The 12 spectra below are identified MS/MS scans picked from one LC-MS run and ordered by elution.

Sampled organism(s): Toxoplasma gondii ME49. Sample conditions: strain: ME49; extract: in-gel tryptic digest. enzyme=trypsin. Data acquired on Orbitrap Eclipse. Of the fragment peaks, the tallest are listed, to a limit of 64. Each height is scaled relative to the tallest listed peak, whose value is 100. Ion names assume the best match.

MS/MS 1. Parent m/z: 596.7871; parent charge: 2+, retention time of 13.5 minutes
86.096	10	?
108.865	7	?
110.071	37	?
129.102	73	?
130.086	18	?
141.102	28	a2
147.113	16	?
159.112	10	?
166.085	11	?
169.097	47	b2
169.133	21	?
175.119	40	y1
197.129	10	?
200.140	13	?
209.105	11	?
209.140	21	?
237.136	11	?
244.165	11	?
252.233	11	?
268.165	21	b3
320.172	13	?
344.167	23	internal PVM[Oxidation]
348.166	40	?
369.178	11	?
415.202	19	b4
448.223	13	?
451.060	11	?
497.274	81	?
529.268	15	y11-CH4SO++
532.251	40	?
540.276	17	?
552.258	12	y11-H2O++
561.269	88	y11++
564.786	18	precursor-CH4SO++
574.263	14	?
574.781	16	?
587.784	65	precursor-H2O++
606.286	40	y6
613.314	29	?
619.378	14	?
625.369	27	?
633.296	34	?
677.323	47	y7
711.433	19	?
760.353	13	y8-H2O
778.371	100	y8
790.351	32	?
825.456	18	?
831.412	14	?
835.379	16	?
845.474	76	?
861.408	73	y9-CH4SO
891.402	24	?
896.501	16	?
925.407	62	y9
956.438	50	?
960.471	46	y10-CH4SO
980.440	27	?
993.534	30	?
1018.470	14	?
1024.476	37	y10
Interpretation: APVM[Oxidation]TASAASDR
Probability correct: 0.99
Competing matches: -

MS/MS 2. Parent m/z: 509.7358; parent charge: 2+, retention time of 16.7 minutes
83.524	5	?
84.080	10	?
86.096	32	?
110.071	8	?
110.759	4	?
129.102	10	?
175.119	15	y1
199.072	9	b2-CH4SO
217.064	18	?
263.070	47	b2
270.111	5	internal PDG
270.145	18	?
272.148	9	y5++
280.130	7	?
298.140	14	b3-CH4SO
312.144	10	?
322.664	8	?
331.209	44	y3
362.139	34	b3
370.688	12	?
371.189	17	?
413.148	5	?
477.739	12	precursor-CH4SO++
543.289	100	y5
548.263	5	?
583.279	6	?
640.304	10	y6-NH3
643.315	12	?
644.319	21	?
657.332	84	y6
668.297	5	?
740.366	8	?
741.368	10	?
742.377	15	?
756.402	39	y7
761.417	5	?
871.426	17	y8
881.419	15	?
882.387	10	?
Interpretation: M[Oxidation]DVNPDGVR
Probability correct: 0.99
Competing matches: -

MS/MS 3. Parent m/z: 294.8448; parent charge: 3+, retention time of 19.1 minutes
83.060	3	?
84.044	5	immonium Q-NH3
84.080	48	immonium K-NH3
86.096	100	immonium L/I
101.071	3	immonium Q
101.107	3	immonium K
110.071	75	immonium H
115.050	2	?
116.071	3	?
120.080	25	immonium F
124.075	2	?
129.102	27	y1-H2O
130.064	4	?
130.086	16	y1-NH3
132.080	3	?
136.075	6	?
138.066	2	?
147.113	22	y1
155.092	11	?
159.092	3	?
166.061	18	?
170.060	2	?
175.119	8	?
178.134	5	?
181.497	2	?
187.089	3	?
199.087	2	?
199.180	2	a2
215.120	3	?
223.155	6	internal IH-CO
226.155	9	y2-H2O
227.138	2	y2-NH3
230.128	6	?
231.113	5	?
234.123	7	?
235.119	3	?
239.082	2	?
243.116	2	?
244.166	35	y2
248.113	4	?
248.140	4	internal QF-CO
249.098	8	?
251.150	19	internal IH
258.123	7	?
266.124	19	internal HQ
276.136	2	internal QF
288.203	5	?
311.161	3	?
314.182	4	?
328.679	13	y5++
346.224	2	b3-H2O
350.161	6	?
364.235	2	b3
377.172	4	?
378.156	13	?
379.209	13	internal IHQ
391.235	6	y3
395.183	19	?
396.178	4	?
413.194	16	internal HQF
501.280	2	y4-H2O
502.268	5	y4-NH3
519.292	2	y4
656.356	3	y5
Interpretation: LIHQFPK
Probability correct: 0.99
Competing matches: -

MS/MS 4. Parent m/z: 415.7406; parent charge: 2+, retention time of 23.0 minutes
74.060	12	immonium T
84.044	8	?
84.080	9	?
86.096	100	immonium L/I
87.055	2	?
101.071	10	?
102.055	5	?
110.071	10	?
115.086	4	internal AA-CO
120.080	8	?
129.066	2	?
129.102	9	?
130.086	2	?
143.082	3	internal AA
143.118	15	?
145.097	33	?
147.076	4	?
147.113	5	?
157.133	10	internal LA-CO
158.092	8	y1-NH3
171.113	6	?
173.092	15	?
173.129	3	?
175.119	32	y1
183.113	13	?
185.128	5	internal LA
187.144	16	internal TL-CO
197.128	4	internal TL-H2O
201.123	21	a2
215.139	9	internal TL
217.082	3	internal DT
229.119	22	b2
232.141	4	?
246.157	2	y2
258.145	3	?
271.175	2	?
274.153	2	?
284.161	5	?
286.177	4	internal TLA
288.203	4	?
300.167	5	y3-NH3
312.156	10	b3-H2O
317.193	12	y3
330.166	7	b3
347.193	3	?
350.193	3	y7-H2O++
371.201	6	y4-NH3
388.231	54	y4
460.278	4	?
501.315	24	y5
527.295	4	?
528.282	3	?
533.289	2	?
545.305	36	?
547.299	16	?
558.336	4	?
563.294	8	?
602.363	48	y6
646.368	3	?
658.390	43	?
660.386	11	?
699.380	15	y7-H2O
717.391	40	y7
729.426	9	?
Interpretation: LDTLAAAR
Probability correct: 0.99
Competing matches: -

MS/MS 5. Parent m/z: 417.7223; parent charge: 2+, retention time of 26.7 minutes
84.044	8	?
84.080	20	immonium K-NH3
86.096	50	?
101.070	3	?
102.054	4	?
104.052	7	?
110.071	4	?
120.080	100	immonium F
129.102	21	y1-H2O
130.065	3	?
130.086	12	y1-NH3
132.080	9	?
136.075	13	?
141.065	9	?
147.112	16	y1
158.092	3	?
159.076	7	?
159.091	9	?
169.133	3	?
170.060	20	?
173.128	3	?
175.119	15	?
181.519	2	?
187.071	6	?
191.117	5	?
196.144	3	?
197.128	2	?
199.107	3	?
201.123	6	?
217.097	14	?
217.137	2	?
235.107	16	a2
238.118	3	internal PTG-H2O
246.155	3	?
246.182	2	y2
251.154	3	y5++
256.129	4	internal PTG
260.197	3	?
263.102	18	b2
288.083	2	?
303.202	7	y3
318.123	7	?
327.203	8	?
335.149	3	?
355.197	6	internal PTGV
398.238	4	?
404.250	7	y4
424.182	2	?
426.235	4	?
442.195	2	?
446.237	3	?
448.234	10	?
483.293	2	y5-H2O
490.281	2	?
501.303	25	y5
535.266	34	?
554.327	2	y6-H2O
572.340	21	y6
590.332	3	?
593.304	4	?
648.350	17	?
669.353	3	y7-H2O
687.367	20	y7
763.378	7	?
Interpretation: FDAPTGVK
Probability correct: 0.99
Competing matches: -
Likely also present: ADLSLC[Carbamidomethyl]R, charge 2, m/z 417.71; its peaks: 175.119 y1; 187.071 b2; 335.149 y2; 448.234 y3; 535.266 y4; 648.350 y5; 763.378 y6

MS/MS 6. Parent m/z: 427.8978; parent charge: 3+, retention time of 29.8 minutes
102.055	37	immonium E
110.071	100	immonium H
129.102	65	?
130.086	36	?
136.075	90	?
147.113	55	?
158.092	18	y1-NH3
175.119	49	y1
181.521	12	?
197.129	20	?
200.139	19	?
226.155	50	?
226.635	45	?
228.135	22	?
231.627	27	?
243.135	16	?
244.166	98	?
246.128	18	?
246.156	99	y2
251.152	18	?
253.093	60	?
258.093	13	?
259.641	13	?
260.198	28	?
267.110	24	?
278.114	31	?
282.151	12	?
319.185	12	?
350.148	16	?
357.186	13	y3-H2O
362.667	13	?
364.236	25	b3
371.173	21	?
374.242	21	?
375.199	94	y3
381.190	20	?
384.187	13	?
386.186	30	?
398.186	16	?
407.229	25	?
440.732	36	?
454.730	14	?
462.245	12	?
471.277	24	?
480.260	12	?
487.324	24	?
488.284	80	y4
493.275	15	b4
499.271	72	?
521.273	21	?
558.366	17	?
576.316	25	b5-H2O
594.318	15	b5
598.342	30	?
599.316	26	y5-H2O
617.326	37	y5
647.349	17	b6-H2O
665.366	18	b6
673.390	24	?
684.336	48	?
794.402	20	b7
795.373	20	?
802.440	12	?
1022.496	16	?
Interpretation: LLHETAELEAR
Probability correct: 0.99
Competing matches: -
Likely also present: KPC[Carbamidomethyl]IVYNYPK, charge 3, m/z 427.89; its peaks: 147.113 y1; 226.155 b2; 244.166 y2; 386.186 b3; 407.229 y3; 499.271 b4; 521.273 y4; 598.342 b5; 684.336 y5

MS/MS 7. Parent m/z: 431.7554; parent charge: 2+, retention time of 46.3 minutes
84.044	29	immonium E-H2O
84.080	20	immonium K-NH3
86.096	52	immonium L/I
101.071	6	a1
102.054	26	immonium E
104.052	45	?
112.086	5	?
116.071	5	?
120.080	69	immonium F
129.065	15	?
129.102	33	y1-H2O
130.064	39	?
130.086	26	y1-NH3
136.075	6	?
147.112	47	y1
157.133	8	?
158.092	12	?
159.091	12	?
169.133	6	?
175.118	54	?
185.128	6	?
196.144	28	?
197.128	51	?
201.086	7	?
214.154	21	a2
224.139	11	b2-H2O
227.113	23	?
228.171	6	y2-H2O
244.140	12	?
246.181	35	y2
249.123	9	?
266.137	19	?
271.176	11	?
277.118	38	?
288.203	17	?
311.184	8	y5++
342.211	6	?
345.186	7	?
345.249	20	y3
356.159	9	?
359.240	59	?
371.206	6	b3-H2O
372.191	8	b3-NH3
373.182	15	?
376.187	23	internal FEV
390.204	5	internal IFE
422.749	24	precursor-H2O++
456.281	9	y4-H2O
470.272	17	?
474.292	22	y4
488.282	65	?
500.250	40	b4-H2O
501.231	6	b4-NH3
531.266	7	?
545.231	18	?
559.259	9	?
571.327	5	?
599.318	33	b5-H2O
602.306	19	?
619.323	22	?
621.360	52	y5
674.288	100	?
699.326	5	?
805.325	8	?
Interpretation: QIFEVVK
Probability correct: 0.99
Competing matches: -

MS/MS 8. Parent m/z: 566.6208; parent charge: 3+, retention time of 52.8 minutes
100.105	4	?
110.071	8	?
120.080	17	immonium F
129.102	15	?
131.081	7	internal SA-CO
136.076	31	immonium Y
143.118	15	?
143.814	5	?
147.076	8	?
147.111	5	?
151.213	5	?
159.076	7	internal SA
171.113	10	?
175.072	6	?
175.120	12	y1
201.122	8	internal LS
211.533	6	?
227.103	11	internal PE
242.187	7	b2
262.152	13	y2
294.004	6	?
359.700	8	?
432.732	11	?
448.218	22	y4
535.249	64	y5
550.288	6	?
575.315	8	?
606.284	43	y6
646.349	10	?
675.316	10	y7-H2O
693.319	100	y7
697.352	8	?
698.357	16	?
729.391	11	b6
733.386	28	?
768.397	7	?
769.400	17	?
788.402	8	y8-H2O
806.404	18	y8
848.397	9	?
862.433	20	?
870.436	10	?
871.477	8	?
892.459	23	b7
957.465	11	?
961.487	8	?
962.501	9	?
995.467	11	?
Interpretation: LKNFPEYLSASGESR
Probability correct: 0.99
Competing matches: -

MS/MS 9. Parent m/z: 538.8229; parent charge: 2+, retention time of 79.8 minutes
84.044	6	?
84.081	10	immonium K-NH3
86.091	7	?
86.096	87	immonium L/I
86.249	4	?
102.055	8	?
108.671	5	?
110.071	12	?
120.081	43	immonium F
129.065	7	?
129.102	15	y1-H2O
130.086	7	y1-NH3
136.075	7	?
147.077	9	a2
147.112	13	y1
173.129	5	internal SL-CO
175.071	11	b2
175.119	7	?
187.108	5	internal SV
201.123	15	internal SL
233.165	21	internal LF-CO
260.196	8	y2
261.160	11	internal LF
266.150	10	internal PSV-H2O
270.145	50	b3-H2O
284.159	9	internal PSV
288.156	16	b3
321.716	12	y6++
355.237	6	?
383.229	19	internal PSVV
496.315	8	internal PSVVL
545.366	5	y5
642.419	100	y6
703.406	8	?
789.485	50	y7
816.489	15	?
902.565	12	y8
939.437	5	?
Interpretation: SSLFPSVVLK
Probability correct: 0.99
Competing matches: -

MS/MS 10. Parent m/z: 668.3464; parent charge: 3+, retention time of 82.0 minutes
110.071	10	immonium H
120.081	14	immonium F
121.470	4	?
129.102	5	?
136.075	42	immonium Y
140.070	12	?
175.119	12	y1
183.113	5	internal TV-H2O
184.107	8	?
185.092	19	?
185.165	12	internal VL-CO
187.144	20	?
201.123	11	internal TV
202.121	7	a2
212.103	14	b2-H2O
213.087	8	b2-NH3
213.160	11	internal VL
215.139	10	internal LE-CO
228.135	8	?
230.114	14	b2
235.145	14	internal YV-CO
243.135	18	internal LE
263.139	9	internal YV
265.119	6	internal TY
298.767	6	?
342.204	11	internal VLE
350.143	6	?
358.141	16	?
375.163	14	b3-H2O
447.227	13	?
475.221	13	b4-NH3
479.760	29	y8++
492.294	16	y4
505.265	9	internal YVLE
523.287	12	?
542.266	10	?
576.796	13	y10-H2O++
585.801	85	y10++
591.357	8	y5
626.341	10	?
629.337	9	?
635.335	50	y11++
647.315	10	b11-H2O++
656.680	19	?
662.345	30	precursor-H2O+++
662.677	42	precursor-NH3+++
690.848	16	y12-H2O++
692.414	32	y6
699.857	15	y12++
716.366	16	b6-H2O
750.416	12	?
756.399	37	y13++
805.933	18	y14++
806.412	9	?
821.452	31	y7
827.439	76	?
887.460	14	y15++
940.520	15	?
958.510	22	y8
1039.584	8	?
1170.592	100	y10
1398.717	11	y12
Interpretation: QTYVLEVPDHETVGFLR
Probability correct: 0.99
Competing matches: -

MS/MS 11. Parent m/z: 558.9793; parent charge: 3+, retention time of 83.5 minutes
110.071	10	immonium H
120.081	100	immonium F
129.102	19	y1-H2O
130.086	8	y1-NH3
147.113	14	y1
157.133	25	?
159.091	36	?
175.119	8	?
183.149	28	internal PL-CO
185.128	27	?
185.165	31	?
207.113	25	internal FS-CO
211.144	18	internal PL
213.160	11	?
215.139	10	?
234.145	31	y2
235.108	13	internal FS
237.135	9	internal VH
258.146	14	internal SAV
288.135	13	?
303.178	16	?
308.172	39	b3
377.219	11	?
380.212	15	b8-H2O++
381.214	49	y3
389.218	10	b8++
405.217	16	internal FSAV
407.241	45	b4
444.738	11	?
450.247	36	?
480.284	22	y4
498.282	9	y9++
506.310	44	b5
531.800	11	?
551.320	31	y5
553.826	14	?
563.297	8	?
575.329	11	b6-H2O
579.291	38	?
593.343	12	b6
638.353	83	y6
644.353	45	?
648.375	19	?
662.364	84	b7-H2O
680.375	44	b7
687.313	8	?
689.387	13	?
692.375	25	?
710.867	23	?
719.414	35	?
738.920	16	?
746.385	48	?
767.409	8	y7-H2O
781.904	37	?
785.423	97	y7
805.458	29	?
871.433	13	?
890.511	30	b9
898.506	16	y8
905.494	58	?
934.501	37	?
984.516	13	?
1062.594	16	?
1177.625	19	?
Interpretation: AVHVVSSPLFSAVFSK
Probability correct: 0.99
Competing matches: -
Likely also present: LAAGWDKELLEFGAR, charge 3, m/z 559.30; its peaks: 175.119 y1; 185.128 b2; 303.178 y3; 450.247 y4; 579.291 y5; 692.375 y6; 805.458 y7; 871.433 b8; 934.501 y8; 984.516 b9; 1062.594 y9; 1177.625 y10

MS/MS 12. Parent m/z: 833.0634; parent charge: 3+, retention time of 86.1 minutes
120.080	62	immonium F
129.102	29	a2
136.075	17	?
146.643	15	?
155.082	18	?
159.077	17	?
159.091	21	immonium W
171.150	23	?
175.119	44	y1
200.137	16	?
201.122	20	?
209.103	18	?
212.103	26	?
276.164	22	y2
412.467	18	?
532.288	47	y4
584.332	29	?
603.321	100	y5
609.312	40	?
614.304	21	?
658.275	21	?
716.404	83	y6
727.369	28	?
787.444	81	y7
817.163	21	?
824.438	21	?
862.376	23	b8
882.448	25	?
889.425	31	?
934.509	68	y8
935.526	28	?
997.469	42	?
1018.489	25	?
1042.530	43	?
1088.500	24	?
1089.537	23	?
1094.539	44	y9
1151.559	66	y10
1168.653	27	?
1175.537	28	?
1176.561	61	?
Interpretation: GVSGM[Oxidation]VEWELNQGC[Carbamidomethyl]FAIAQQTR
Probability correct: 0.90
Competing matches: -